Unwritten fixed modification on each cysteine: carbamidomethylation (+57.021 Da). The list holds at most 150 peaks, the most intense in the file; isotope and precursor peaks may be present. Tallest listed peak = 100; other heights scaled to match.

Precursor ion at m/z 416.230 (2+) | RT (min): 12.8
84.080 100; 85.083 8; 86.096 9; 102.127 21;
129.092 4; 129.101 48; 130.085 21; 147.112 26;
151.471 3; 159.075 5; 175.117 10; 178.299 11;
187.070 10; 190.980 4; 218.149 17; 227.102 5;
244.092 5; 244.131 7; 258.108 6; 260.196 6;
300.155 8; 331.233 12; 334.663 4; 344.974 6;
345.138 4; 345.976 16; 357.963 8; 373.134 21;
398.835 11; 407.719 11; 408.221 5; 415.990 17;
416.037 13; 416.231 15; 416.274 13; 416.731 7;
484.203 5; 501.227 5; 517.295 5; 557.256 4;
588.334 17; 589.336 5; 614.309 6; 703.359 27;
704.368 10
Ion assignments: y1 at 147.112; y2 at 218.149; y3 at 331.233; y5 at 517.295; y6 at 588.334; y7 at 703.359; b2 at 244.131; b5 at 501.227; b6 at 614.309; y1-H2O at 129.101; y1-NH3 at 130.085; b2-NH3 at 227.102; b5-NH3 at 484.203; b7-NH3²⁺ at 334.663; parent-NH3²⁺ at 407.719; parent²⁺ at 416.231; internal DAG at 244.092; internal AGE at 258.108; internal GEL at 300.155; internal DAGE at 373.134; imm. K-NH3 at 84.080; imm. L/I at 86.096; imm. K-NH3 M+1 at 85.083; parent-NH3²⁺ M+1 at 408.221; parent²⁺ M+1 at 416.731; y6 M+1 at 589.336; y7 M+1 at 704.368
Peptide candidates:
- KDAGELAK (confidence 0.95)
- KDGAELAK (confidence 0.05)
More than one peptide fits the precursor and some of the fragments.
Mods: none
Formula: C35H62N10O13
Monoisotopic mass: 830.4498 Da
Matched intensity: 71%
Cleavages seen: 6 of 7
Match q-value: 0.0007
Taxon: Methanococcus maripaludis
Observed mass: 830.445 Da
Residues the ladder does not order: G4-E5

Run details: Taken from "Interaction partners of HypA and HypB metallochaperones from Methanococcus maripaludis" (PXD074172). The sample is from Methanococcus maripaludis. The study identifies proteins that interact with the nickel metallochaperones HypA and HypB in the methanogen Methanococcus maripaludis. Strep-tagged HypA or HypB was overexpressed in M. maripaludis and affinity purified, and co-purifying proteins were identified by LC-MS/MS. The sample: material: Strep-Tactin affinity-purified protein complexes. Enzyme used for proteolysis: trypsin. Instrument used: Orbitrap Fusion Lumos.